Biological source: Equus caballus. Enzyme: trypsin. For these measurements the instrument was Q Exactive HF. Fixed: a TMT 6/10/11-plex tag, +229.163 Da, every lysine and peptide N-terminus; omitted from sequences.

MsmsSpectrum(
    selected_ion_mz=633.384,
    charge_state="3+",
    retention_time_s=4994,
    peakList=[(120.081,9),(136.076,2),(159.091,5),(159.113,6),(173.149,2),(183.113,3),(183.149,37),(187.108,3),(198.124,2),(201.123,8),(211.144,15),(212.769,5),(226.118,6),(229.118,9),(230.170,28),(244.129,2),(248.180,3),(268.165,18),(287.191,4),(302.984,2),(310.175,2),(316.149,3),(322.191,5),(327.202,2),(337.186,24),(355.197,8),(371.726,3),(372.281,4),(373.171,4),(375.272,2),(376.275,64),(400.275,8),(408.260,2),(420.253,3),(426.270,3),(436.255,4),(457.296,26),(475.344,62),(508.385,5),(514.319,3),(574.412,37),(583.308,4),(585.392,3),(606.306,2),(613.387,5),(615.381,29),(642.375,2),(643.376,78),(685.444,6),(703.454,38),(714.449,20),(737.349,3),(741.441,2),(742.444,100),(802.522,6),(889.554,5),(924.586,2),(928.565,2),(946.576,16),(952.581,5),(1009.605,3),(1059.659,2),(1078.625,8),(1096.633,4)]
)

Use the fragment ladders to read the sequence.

Precursor (3+) at m/z 633.384: neutral mass 1897.130 Da.

With water plus a proton (19.018) as the starting point, the y ladder from the C-terminus reads:
y1 376.275: +357.257 = K(+229.16)
y2 475.344: +99.069 = V
y3 574.412: +99.068 = V
y4 703.454: +129.042 = E
y5 802.522: +99.068 = V
y6 889.554: +87.032 = S
y7 946.576: +57.022 = G
y8 1059.659: +113.083 = L/I
Whole peptide (MH+) minus the last y ion: 838.48 = an unassigned stretch

b series, read from the N-terminus, starting from a proton (1.007):
b1 287.191: +286.184 = G with the terminal +229.16
b2 400.275: +113.084 = L/I
b3 457.296: +57.021 = G
b4 643.376: +186.080 = W
b5 742.444: +99.068 = V
b7 952.581: +210.137 = a gap consistent with L/I + P
b8 1009.605: +57.024 = G
b9 1096.633: +87.028 = S

Across the two ladders, b 742.444 to the complement of y 1059.659: 97.04 = P

So the match is GIGWVPIGSVEVVK, and its mass works out to 1897.144 Da. Telling L from I takes more than these masses.

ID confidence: 99%
Peak annotations:
159.091 → imm W
159.113 → internal SV-CO
183.149 → internal PI-CO
187.108 → internal SV
201.123 → internal VE-CO
211.144 → internal PI
226.118 → internal GSV-H2O
229.118 → internal VE
230.170 → whole tag
244.129 → internal GSV
268.165 → internal PIG
287.191 → b1
316.149 → internal SVE
355.197 → internal PIGS
372.281 → a2
373.171 → internal GSVE
376.275 → y1
400.275 → b2
457.296 → b3
475.344 → y2
574.412 → y3
583.308 → internal PIGSVE
615.381 → a4
643.376 → b4
685.444 → y4-H2O
703.454 → y4
714.449 → a5
742.444 → b5
802.522 → y5
889.554 → y6
924.586 → a7
928.565 → y7-H2O
946.576 → y7
952.581 → b7
1009.605 → b8
1059.659 → y8
1078.625 → b9-H2O
1096.633 → b9